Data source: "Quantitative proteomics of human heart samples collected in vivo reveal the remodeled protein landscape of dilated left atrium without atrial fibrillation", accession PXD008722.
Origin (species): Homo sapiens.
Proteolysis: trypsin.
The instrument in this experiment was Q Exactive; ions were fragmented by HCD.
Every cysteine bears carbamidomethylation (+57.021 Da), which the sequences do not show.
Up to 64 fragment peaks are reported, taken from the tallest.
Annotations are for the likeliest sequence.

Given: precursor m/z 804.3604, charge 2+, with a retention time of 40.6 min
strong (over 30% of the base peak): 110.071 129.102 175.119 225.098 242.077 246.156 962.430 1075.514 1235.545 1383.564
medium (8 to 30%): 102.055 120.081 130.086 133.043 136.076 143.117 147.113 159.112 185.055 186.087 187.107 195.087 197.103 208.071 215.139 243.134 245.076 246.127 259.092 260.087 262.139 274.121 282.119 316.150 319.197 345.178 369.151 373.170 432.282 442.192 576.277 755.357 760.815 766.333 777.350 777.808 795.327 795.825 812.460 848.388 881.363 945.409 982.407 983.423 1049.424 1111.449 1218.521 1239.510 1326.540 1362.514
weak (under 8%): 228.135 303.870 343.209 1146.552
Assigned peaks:
147.113,y_1 +K
262.139,y_2 +D
576.277,y_4 +WQ
777.350,y_6 +SN
848.388,y_7 +A
962.430,y_8 +N
1075.514,y_9 +I
1235.545,y_10 +C
260.087,b_3 +DSG
373.170,b_4 +I
1218.521,b_11
129.102,y_1-H2O
130.086,y_1-NH3
945.409,y_8-NH3
185.055,b_2-H2O
242.077,b_3-H2O
345.178,a_4
133.043,Imm-C(cam)
ID: DSGICINASNWQDK (confidence 99%)
Modifications: only the fixed ones; Explained intensity: 33%; Protein match: Protein Smaug homolog 1 (SAMD4A, Q9UPU9); Residues: 195-208